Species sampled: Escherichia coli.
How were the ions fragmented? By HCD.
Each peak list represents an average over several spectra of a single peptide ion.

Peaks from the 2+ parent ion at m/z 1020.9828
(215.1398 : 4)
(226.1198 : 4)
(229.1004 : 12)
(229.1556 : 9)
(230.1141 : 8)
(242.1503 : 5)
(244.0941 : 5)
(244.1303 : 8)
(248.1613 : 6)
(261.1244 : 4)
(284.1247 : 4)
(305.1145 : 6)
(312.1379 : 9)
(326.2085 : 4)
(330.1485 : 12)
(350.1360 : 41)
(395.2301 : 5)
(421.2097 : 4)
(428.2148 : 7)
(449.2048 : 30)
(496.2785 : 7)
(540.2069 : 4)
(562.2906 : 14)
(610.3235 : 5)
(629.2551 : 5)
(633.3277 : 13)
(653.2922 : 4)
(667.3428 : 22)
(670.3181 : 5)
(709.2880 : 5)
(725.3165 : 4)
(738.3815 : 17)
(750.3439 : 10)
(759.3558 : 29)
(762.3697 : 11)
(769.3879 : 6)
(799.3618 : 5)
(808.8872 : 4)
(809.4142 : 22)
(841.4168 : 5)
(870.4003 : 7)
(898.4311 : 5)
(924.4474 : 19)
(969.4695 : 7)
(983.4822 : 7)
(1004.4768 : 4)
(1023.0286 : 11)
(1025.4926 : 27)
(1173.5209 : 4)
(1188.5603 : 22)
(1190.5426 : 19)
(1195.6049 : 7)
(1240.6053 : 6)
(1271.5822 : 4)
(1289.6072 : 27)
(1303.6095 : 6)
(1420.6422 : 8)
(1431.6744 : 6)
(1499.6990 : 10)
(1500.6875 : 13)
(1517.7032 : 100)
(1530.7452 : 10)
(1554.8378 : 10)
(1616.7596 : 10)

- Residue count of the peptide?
  Length: 18 residues.

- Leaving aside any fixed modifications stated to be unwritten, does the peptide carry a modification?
  Nope.

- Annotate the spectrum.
  350.1360 b_3, 449.2048 b_4, 1190.5426 b_11, 562.2906 b_5, 633.3277 b_6, 330.1485 internal PMT, 762.3697 b_7, 1530.7452 b_14, 312.1379 internal PMT-H2O, 1303.6095 b_12, 1431.6744 b_13, 421.2097 a_4, 1173.5209 b_11-NH3

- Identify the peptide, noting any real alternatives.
  DAYVLAEGQNELQVPMTY (firm, 99%)

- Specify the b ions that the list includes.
  b3, b4, b5, b6, b7, b11, b12, b13 and b14.